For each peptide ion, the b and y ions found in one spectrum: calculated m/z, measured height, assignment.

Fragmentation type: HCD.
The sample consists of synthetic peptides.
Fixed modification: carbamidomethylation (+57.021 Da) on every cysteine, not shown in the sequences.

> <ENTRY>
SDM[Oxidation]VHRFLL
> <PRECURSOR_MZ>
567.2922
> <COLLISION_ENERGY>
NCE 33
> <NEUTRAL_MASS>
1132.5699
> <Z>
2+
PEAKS
[132.10,70] y1;[203.07,140] b2;[245.19,70] y2
[343.21,130] y5++;[350.10,320] b3;[371.67,340] b6++
[392.75,60] y6++;[445.20,430] b7++;[449.17,40] b4
[466.26,150] y7++;[501.74,160] b8++;[523.78,70] y8++
[548.36,450] y4;[586.23,70] b5;[685.41,1000] y5
[742.33,140] b6;[784.48,380] y6;[889.40,110] b7
[931.52,50] y7;[1002.48,20] b8
$$$$

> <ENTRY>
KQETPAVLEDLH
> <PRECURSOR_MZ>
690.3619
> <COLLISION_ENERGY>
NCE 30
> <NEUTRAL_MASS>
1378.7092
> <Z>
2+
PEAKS
[156.08,1000] y1;[257.16,90] b2;[269.16,390] y2
[384.19,140] y3;[386.20,90] b3;[434.25,10] b8++
[447.24,40] y8++;[487.25,160] b4;[513.23,120] y4
[626.31,280] y5;[655.34,40] b6;[725.38,60] y6
[754.41,120] b7;[796.42,30] y7;[867.49,50] b8
[893.47,390] y8;[994.52,110] y9;[996.54,30] b9
[1111.56,170] b10;[1123.56,150] y10;[1224.65,120] b11
[1251.62,40] y11
$$$$

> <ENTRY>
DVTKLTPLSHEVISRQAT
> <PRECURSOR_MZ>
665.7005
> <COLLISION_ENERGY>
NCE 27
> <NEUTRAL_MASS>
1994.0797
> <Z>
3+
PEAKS
[120.07,94] y1;[215.10,375] b2;[316.15,156] b3
[444.25,62] b4;[475.26,62] y4;[520.78,469] y9++
[546.81,312] b10++;[557.33,188] b5;[562.29,344] y5
[564.29,250] y10++;[611.33,1000] b11++;[658.38,219] b6
[660.86,500] b12++;[669.36,844] y12++;[675.38,625] y6
[717.40,125] b13++;[719.89,719] y13++;[774.45,750] y7
[776.43,750] y14++;[838.97,31] b15++;[840.48,312] y15++
[868.51,62] b8;[891.00,406] y16++;[903.49,469] y8
[938.52,62] b17++;[955.55,156] b9;[1040.55,94] y9
[1127.58,62] y10;[1337.72,62] y12
$$$$

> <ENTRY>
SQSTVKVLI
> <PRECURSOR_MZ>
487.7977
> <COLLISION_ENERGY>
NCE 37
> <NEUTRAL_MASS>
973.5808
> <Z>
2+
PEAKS
[132.10,370] y1;[216.10,1000] b2;[245.19,230] y2
[303.13,110] b3;[404.18,40] b4;[472.35,240] y4
[503.25,80] b5;[571.42,60] y5;[631.34,40] b6
[672.47,30] y6;[730.41,250] b7;[759.50,50] y7
[843.49,30] b8
$$$$

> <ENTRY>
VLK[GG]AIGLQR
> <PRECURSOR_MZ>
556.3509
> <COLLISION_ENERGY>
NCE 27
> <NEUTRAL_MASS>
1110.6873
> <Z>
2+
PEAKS
[175.12,70] y1;[213.16,150] b2;[303.18,90] y2
[416.26,60] y3;[450.27,890] y7++;[455.30,420] b3
[473.28,550] y4;[506.82,490] y8++;[526.33,150] b4
[586.37,410] y5;[639.42,180] b5;[657.40,1000] y6
[696.44,20] b6;[809.52,30] b7;[899.54,540] y7
[937.58,20] b8;[1012.63,30] y8
$$$$

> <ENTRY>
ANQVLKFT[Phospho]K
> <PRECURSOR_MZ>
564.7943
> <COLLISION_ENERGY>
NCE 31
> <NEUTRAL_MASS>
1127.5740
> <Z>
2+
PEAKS
[147.11,260] y1;[186.09,690] b2;[314.15,1000] b3
[328.13,40] y2;[413.21,490] b4;[475.20,80] y3
[526.30,190] b5;[529.28,50] y8++;[603.29,160] y4
[654.39,30] b6;[716.37,480] y5;[801.46,290] b7
[815.44,360] y6;[943.50,60] y7
$$$$